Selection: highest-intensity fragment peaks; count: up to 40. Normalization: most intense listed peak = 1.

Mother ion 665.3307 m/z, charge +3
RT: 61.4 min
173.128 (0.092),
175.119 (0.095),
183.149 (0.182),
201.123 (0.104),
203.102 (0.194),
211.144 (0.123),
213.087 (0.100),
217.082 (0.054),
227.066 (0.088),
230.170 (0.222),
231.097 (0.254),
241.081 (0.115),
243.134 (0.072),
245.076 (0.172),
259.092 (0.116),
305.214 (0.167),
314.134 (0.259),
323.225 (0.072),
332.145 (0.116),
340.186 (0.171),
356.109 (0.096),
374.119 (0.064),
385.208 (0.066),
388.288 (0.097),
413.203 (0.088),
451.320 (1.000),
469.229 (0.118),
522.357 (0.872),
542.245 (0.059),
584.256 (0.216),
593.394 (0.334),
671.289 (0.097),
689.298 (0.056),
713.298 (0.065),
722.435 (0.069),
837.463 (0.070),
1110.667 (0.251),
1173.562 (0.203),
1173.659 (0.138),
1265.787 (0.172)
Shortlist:
#1 TETVEEPLEEDEAAK(tmtpro): 0.99
Modifications: a TMTpro tag on K15; Formula: C78[13C]7H137N17[15N]2O35; Backbone bonds with an ion: 8 of 14; Precursor neutral mass: 1992.970 Da; Residues the ladder does not order: T1-E2, V4-E6, P7-E10
Annotated peaks:
173.128 (0.092) = int. TV-CO,
175.119 (0.095) = unassigned,
183.149 (0.182) = int. PL-CO,
201.123 (0.104) = int. TV,
203.102 (0.194) = a(2),
211.144 (0.123) = int. PL,
213.087 (0.100) = b(2)-H2O,
217.082 (0.054) = int. ED-CO,
227.066 (0.088) = int. ED-H2O,
230.170 (0.222) = unassigned,
231.097 (0.254) = b(2),
241.081 (0.115) = int. EE-H2O,
243.134 (0.072) = int. LE,
245.076 (0.172) = int. ED,
259.092 (0.116) = int. EE,
305.214 (0.167) = tag ion,
314.134 (0.259) = b(3)-H2O,
323.225 (0.072) = unassigned,
332.145 (0.116) = b(3),
340.186 (0.171) = int. EPL,
356.109 (0.096) = int. EED-H2O,
374.119 (0.064) = int. EED,
385.208 (0.066) = unassigned,
388.288 (0.097) = unassigned,
413.203 (0.088) = b(4)-H2O,
451.320 (1.000) = y(1),
469.229 (0.118) = int. EEPL,
522.357 (0.872) = y(2),
542.245 (0.059) = b(5)-H2O,
584.256 (0.216) = int. PLEED,
593.394 (0.334) = y(3),
671.289 (0.097) = b(6)-H2O,
689.298 (0.056) = b(6),
713.298 (0.065) = int. PLEEDE,
722.435 (0.069) = y(4),
837.463 (0.070) = y(5),
1110.667 (0.251) = unassigned,
1173.562 (0.203) = unassigned,
1173.659 (0.138) = unassigned,
1265.787 (0.172) = unassigned

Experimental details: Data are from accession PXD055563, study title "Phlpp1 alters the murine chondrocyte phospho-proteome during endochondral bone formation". Sample organism: Mus musculus. Experimental condition: material: chondrocytes; extract: total protein (unenriched); fraction: 06. The proteins underwent trypsin digestion. Instrument | Orbitrap Fusion Lumos.